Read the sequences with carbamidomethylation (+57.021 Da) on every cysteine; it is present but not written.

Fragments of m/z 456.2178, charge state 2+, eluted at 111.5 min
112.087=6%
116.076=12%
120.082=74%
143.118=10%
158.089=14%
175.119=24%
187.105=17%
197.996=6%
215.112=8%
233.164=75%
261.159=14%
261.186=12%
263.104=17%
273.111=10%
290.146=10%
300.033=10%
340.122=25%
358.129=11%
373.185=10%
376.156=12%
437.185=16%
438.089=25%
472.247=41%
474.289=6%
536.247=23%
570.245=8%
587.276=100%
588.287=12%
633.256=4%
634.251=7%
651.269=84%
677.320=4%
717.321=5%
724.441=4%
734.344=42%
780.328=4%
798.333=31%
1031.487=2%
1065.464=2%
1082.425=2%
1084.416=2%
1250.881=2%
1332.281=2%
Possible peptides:
- LFDVM[+15.9949]DR [firm, 99%]
Monoisotopic mass: 910.4219 Da
Mass error: -0.9 ppm
Share of listed intensity explained: 73%
Cleavages seen: 6 of 6
Precursor neutral mass: 910.421 Da
Fragment annotation:
m/z 112.09: R-NH3 immonium
m/z 120.08: F immonium
m/z 158.09: y1-NH3
m/z 175.12: y1
m/z 233.16: a2
m/z 261.16: b2
m/z 263.10: internal FD
m/z 290.15: y2
m/z 437.19: y3
m/z 472.25: y4-CH4SO
m/z 536.25: y4
m/z 587.28: y5-CH4SO
m/z 633.26: y5-H2O
m/z 634.25: y5-NH3
m/z 651.27: y5
m/z 734.34: y6-CH4SO
m/z 780.33: y6-H2O
m/z 798.33: y6

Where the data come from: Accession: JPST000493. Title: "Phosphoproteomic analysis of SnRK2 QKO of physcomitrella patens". Protease used: trypsin. The measurements were made on TripleTOF 5600.